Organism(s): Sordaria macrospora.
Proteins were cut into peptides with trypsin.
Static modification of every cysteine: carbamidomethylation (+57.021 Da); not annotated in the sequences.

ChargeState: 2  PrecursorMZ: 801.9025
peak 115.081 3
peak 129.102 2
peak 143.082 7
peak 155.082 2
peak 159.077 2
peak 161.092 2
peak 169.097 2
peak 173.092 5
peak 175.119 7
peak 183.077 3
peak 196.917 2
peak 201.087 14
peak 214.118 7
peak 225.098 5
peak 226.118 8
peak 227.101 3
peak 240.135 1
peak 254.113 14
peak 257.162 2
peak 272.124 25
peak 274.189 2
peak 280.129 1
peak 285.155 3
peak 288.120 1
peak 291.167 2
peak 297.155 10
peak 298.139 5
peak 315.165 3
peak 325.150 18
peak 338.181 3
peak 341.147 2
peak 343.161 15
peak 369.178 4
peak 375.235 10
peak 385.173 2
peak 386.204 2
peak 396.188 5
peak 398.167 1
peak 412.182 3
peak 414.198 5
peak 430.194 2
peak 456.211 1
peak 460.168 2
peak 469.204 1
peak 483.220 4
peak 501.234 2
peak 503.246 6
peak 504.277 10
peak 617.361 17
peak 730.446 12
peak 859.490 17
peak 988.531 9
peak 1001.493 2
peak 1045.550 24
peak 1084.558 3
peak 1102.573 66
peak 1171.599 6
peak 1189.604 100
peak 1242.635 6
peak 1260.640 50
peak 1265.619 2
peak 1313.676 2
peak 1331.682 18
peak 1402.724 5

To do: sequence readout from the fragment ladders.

At charge 2+, a precursor m/z of 801.9025 gives a neutral mass of 1601.790 Da.

In the y series, reading runs from the C-terminus and begins at water plus a proton (19.018):
y1 175.119: +156.101 = R
y2 274.189: +99.070 = V
y3 375.235: +101.046 = T
y4 504.277: +129.042 = E
y5 617.361: +113.084 = L/I
y6 730.446: +113.085 = L/I
y7 859.490: +129.044 = E
y8 988.531: +129.041 = E
y9 1045.550: +57.019 = G
y10 1102.573: +57.023 = G
y11 1189.604: +87.031 = S
y12 1260.640: +71.036 = A
y13 1331.682: +71.042 = A
y14 1402.724: +71.042 = A
Mass difference, last y ion to MH+: 200.07 = a gap that could be A + E

b ladder (N-terminus first), start = proton (1.007):
b2 201.087: +200.080 = a gap that could be A + E
b3 272.124: +71.037 = A
b4 343.161: +71.037 = A
b5 414.198: +71.037 = A
b6 501.234: +87.036 = S

Combined: {200.080}AAASGGEELLETVR. These steps give only the mass of each gap. Each L may be isoleucine.

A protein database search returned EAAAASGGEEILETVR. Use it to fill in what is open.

200.080 Da is EA, whose residues add up to 200.080.
Total: 1601.790 Da calculated, 1601.790 Da from the precursor.

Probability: 99%
Ion assignments:
  143.08 int AA
  159.08 int AS
  173.09 a(2)
  175.12 y(1)
  183.08 b(2)-H2O
  201.09 b(2)
  214.12 int AAA
  254.11 b(3)-H2O
  257.16 y(2)-NH3
  272.12 b(3)
  274.19 y(2)
  285.16 int AAAA
  315.17 a(4)
  325.15 b(4)-H2O
  343.16 b(4)
  375.24 y(3)
  386.20 a(5)
  396.19 b(5)-H2O
  414.20 b(5)
  483.22 b(6)-H2O
  501.23 b(6)
  504.28 y(4)
  617.36 y(5)
  730.45 y(6)
  859.49 y(7)
  988.53 y(8)
  1045.55 y(9)
  1084.56 y(10)-H2O
  1102.57 y(10)
  1171.60 y(11)-H2O
  1189.60 y(11)
  1242.64 y(12)-H2O
  1260.64 y(12)
  1313.68 y(13)-H2O
  1331.68 y(13)
  1402.72 y(14)